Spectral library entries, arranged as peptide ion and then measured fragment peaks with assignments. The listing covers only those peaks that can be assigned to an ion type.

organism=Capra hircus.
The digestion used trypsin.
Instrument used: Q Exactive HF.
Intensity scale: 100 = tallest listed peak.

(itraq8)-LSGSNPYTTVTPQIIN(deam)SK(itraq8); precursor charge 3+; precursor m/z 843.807
101.071	18	Imm-Q
226.119	45	internal PQ
418.294	40	b1
451.314	22	y1
505.327	7	b2
538.348	31	y2
649.377	8	b4
653.374	35	y3
745.409	8	b5-H2O
763.423	100	b5
766.457	21	y4
879.544	8	y5
1023.542	10	b7
1104.644	7	y7
1207.630	12	b9-H2O
How sure: firm, 99%

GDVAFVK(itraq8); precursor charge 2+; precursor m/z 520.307
171.114	10	internal VA
173.056	18	b2
191.118	33	internal AF-CO
219.114	20	internal AF
244.129	16	a3
272.124	88	b3
315.168	8	a4
343.160	18	b4
451.315	100	y1
550.384	56	y2
697.452	25	y3
768.496	8	y4
How sure: good, 95%